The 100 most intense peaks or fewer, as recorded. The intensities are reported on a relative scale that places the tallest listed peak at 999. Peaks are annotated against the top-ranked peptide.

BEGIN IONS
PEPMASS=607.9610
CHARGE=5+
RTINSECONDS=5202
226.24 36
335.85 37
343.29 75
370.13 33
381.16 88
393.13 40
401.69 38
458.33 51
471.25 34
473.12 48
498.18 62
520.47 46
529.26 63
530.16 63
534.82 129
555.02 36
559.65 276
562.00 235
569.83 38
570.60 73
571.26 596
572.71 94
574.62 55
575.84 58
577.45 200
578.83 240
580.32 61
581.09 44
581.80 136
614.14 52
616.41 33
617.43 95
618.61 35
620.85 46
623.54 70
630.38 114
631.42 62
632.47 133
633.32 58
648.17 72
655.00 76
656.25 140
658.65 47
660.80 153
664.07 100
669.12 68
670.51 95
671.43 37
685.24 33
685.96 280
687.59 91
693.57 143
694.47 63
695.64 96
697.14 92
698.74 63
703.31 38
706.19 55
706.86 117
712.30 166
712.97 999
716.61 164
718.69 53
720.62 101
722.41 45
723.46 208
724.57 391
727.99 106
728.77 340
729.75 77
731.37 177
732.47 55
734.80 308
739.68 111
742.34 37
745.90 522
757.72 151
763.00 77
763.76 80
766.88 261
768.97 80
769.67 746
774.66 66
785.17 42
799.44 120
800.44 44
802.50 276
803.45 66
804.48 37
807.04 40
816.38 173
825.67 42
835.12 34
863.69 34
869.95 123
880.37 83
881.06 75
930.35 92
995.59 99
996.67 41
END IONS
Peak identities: 617.43 = y6+, 716.61 = y7+, 571.26 = y12++, 656.25 = y14++, 869.95 = y18++, 660.80 = y20+++, 745.90 = y23+++, 632.47 = b5+, 731.37 = b6+, 802.50 = b7+, 734.80 = b14++, 799.44 = b15++, 618.61 = y6+ isotope, 633.32 = b5+ isotope, 732.47 = b6+ isotope, 803.45 = b7+ isotope
Ranking:
1. DMRQTVAVGVIKAVEKVAPGAAKVTKAAVK: 0.99
Matched intensity: 25%
Backbone bonds with an ion: 11 of 29
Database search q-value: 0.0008
Observed mass: 3034.769 Da

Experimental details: The sample analysed here came from Schizosaccharomyces pombe OY26. Sample details: strain: oy26; material: whole cell lysate; extract: in-gel digest with AspN. Enzyme used for proteolysis: Asp-N. Data were collected with CID fragmentation on LTQ Orbitrap Elite. Expect fragment mass errors of up to 0.5 m/z.